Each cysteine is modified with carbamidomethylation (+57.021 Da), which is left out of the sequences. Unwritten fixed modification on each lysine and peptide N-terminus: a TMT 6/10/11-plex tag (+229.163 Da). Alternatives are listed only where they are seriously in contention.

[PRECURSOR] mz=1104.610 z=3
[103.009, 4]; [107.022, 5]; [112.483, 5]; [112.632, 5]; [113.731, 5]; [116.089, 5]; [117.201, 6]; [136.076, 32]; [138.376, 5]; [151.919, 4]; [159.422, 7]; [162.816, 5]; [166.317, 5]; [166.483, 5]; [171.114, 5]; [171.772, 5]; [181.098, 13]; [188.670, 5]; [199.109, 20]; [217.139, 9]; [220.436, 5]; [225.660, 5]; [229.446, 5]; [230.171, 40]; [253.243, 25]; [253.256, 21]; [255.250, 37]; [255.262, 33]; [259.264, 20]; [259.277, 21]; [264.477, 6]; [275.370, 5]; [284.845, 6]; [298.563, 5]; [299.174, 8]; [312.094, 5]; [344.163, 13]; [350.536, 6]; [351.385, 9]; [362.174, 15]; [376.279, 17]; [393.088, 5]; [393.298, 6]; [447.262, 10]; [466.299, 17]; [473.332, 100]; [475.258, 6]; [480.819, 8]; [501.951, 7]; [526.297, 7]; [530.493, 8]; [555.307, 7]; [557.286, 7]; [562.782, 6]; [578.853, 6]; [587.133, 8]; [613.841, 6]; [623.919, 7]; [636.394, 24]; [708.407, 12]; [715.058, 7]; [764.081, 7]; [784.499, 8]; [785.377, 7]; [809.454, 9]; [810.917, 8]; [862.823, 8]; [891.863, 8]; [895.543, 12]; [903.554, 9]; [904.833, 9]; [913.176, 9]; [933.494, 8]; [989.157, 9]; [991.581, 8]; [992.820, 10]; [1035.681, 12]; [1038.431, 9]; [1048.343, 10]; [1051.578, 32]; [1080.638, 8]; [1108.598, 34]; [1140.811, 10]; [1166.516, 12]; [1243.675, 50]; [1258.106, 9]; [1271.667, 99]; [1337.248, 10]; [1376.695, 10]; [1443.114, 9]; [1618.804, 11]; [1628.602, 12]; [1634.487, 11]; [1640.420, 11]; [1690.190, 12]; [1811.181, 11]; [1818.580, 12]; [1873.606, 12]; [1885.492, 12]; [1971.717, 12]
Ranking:
- VHQNTLEGYPTYLMLLFAGGLQYPK (0.90)
Mods: only the fixed ones
Calculated mass: 3310.7830 Da
Cleavages seen: 10 of 24
Identified fragments: 376.279 y1, 473.332 y2, 636.394 y3, 991.581 y7, 466.299 b2, 708.407 b4, 809.454 b5, 1051.578 b7, 526.297 b7^2+, 1108.598 b8, 1271.667 b9, 1243.675 y20-NH3^2+, 299.174 int(GLQ), 344.163 int(YPT-H2O), 362.174 int(YPT), 475.258 int(PTYL), 136.076 imm. Y, 230.171 whole tag

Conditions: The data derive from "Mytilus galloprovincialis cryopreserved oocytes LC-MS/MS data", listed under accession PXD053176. The sample under study is from Mytilus galloprovincialis. The sample: material: oocytes; multiplexed conditions: seawater control, DMSO 1.5 M, ethylene glycol 1.5 M, each cryoprotectant with flash freezing or monitored slow freezing; fraction: 8. Digestion protease: trypsin. Analysis was carried out on LTQ Orbitrap Elite.